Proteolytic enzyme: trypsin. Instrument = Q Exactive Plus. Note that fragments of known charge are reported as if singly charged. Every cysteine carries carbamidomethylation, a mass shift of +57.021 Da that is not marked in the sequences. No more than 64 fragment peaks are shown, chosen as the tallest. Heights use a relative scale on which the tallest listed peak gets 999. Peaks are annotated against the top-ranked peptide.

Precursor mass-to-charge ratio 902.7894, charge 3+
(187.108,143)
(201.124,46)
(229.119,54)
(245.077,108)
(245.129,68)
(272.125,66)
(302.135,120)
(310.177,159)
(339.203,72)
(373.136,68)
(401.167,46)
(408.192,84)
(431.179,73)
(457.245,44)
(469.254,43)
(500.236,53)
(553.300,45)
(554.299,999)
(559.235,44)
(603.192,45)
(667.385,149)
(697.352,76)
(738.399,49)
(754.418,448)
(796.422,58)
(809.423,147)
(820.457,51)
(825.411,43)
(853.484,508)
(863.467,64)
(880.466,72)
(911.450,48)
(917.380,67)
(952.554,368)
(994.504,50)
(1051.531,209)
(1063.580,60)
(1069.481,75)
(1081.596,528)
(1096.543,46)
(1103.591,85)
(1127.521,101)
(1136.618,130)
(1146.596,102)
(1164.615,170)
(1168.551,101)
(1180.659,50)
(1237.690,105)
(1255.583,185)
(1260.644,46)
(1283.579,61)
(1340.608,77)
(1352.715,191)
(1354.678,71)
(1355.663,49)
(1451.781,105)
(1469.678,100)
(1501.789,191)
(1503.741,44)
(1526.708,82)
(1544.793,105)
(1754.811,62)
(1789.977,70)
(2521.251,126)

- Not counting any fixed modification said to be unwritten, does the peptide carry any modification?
  No, none to report.

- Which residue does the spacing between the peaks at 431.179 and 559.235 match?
  They sit 128.056 apart, and that matches glutamine (Q) (residue mass 128.059).

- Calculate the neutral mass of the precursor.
  Computed: 2705.346 Da. Method: (m/z − 1.00728) × 3.

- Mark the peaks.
  y2 = 310.18, y3 = 457.25, y4 = 554.30, y5 = 667.39, y6 = 754.42, y7 = 853.48, y8 = 952.55, y9 = 1081.60, y10 = 1180.66, y11 = 1237.69, y12 = 1352.72, y13 = 1451.78, y16 = 1789.98, y22^2+ = 1260.64, b2 = 187.11, b3 = 302.14, b4 = 431.18, b5 = 559.24, b8 = 917.38, b10 = 1127.52, b11 = 1255.58, b13 = 1469.68, b14 = 1526.71, b16 = 1754.81, y9-18 = 1063.58, internal SL = 201.12, internal VE = 229.12, internal DE = 245.08, internal PF = 245.13, internal VDG = 272.13, internal PLQ = 339.20, internal DEQ = 373.14, internal DGVE = 401.17, internal PFY = 408.19, internal PLQVD = 553.30

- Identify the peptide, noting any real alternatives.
  SVDEQDDKPLQVDGVEVVSLPFYK - very high

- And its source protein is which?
  tRNA sulfurtransferase (thiI, A0A7H8UKT2), residues 415 to 438.